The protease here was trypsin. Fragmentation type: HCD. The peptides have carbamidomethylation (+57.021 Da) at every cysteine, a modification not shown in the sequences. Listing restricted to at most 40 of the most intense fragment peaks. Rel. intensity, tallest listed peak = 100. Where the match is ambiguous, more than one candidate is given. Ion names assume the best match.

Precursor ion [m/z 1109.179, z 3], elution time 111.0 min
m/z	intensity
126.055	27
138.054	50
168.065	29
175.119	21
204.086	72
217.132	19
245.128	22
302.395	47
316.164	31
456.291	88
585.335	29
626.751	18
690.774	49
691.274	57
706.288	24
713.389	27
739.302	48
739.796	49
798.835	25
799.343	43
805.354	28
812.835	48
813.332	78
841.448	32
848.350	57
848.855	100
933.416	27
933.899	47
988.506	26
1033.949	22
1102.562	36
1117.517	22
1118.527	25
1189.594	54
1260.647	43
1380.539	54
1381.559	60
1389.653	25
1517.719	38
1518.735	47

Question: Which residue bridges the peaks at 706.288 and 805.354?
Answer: Gap: 99.066 | Match: valine (V) | Residue mass: 99.068

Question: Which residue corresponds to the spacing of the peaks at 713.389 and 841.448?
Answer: Taking the difference yields 128.059, in agreement with glutamine (Q), residue mass 128.059.

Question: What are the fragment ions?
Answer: y1 +R (175.119), y4 +PIA (456.291), y5 +E (585.335), y6 +Q (713.389), y7 +Q (841.448), y8 +F (988.506), y9 +N (1102.562), y10 +S (1189.594), y12 +EA (1389.653), y14 +GA (1517.719), b6 (706.288), b7 +V (805.354), b12 (1380.539), b12^2 (690.774), b13^2 +P (739.302), b14^2 +F (812.835), b15^2 +A (848.350), b17^2 +LG (933.416), internal-PF-28 (217.132), internal-PF (245.128), internal-PFA (316.164), b12^2+i (691.274), b13^2+i (739.796), b14^2+i (813.332), b15^2+i (848.855), b12+i (1381.559), y14+i (1518.735)

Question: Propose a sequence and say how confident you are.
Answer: [-17.0265]-QRDHGEVGMEEEPFALGAEASNFQQEPIAR
Chance of being right: 0.99